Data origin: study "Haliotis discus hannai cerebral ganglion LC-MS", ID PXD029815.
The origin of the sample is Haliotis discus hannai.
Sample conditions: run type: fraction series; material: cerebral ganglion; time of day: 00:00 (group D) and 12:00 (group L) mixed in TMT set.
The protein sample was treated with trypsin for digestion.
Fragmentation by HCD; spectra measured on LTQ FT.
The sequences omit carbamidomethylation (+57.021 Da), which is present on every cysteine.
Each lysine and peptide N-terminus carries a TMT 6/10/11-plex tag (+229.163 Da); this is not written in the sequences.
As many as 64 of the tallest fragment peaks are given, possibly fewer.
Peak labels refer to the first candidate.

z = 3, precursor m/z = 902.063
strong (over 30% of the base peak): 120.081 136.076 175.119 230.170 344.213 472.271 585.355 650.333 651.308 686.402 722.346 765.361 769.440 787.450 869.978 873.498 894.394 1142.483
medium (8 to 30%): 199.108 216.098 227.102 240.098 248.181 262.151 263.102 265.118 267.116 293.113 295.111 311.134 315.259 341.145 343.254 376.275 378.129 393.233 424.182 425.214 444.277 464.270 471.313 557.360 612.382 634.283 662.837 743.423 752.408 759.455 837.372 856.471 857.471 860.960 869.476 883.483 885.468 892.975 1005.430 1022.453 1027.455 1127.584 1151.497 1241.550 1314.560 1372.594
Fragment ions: 175.119 -> y1, 262.151 -> y2, 425.214 -> y3, 651.308 -> y5, 722.346 -> y6, 837.372 -> y7, 894.394 -> y8, 1022.453 -> y9, 1151.497 -> y10, 1314.560 -> y11, 393.233 -> b1, 464.270 -> b2, 650.333 -> b4, 765.361 -> b5, 1027.455 -> b7, 1142.483 -> b8, 1241.550 -> b9, 634.283 -> y5-NH3, 1005.430 -> y9-NH3, 199.108 -> internal PE-CO, 227.102 -> internal PE, 263.102 -> internal DF, 265.118 -> internal YE-CO, 293.113 -> internal YE, 341.145 -> internal GDAP, 378.129 -> internal DFD, 120.081 -> immonium F, 136.076 -> immonium Y, 230.170 -> tag ion
Interpretation: YAGEDFDDVM(ox)YEQGDAPEYSR with an M+2 precursor, 90%
Modified residues: oxidation on M10
Molecular formula: C114[13C]4H165N26[15N]O44S
Calculated monoisotopic mass: 2701.1329 Da
Intensity explained: 53%
Bonds covered: 17 of 20
Observed mass: 2703.167 Da (M+2 peak)
Stretches of unproven order: G3-E4, F6-D7, P17-E18